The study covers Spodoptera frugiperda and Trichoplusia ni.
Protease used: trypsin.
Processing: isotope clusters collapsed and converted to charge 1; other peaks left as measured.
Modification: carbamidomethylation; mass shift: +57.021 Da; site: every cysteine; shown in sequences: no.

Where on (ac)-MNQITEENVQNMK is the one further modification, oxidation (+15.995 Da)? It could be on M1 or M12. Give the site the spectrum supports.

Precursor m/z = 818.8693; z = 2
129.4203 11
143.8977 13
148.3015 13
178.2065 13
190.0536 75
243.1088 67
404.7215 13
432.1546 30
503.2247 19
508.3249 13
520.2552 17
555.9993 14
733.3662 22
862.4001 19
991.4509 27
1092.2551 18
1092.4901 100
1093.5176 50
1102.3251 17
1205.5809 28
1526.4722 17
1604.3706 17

The modification is assigned to M1: (ac)-M(ox)NQITEENVQNMK. Localization to M1 is in line with b1 at 190.0536, b3 at 432.1546 and y9 at 1092.4901; localization to M12 is not.

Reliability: firm, 99%
Fragment matches: [(190.0536, "b1"), (243.1088, "internal NQ"), (432.1546, "b3"), (503.2247, "y4-NH3"), (520.2552, "y4"), (733.3662, "y6"), (862.4001, "y7"), (991.4509, "y8"), (1092.4901, "y9"), (1205.5809, "y10")]